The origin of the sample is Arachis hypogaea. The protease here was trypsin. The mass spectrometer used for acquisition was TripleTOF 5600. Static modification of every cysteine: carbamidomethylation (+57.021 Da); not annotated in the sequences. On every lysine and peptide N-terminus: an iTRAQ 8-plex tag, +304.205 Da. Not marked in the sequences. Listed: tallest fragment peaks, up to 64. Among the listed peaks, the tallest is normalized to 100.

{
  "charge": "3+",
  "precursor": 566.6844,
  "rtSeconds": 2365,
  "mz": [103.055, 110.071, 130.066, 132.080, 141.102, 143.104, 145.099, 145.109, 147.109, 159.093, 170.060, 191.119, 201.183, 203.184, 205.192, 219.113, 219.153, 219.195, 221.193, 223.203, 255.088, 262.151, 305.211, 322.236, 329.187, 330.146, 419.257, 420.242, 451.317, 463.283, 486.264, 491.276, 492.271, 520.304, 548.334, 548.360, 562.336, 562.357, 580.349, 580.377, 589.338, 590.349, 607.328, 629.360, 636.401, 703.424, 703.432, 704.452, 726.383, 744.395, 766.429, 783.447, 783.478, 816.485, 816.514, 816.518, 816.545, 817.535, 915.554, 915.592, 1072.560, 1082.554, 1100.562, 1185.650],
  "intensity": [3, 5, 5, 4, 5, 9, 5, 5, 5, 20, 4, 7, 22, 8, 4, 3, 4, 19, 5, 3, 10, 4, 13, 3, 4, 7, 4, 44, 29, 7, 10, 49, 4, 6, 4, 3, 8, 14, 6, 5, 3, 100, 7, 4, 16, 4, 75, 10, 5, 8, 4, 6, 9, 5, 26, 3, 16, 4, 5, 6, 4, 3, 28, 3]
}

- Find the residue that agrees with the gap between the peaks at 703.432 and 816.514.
  The gap amounts to 113.082; the matching residue is leucine or isoleucine (L/I) at residue mass 113.084.

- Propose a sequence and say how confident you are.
  * DAVLLVFANK (99%)

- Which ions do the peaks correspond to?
  451.317 y1 +K
636.401 y3 +AN
783.478 y4 +F
420.242 b1 +D
491.276 b2 +A
590.349 b3 +V
703.432 b4 +L
816.514 b5 +L
915.592 b6 +V
548.334 y2-NH3
766.429 y4-NH3
463.283 a2
562.357 a3
191.119 int. FA-CO
219.113 int. FA

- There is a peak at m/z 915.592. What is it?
  That peak, m/z 915.592, is b6: the first 6 residues (DAVLLV), charge 1+.

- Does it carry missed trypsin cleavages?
  The peptide contains none.